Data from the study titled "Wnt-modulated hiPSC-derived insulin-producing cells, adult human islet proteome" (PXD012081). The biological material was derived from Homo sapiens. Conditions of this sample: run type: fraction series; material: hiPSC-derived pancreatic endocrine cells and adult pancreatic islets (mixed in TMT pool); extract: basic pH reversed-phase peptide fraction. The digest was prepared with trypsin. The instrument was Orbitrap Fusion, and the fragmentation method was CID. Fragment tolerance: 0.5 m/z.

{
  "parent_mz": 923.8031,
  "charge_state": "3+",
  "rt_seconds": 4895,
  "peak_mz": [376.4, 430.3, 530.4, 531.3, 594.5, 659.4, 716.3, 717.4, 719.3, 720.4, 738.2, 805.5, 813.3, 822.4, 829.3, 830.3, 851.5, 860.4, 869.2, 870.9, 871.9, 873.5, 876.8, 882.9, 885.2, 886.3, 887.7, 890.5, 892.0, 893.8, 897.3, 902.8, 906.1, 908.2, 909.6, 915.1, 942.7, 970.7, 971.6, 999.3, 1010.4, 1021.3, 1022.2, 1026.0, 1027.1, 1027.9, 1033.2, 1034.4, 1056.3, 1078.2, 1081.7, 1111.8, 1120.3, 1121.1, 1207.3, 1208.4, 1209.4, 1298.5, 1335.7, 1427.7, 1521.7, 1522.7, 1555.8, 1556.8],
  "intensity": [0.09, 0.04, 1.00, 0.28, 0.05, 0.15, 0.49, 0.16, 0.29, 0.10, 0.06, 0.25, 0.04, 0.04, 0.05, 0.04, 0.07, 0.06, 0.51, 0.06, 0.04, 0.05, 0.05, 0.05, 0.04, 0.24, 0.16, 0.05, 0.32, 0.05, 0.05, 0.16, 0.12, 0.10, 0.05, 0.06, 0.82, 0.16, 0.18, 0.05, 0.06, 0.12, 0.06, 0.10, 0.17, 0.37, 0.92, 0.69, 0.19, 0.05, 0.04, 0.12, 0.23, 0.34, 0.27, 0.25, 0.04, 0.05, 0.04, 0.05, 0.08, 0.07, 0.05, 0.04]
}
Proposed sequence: [+229.1629]-TVC[+57.0215]EPGC[+57.0215]PPAEQSQLGLGEPGK[+229.1629]
Chance of being right: 0.99
Formula: C112[13C]8H195N29[15N]2O39S2; Precursor error: -0.2 ppm; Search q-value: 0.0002; From protein: Myelin transcription factor 1 (MYT1, Q01538); Location: 394-415; Precursor neutral mass: 2768.387 Da; Residues whose order the peaks leave open: T1-V2, C3-E4, P5-G6, P8-A10, Q12-L15, P20-G21
Assigned peaks: 376.4 is y1; 530.4 is y3; 659.4 is y4; 716.3 is y5; 869.2 is y15++; 1026.0 is y18++; 430.3 is b2; 719.3 is b4; 873.5 is b6; 1298.5 is b10; 1427.7 is b11; 942.7 is b15++; 970.7 is b16++; 1027.9 is b17++; 1056.3 is b18++; 1120.3 is b19++; 886.3 is y7 or b14++; 531.3 is y3 13C; 717.4 is y5 13C; 720.4 is b4 13C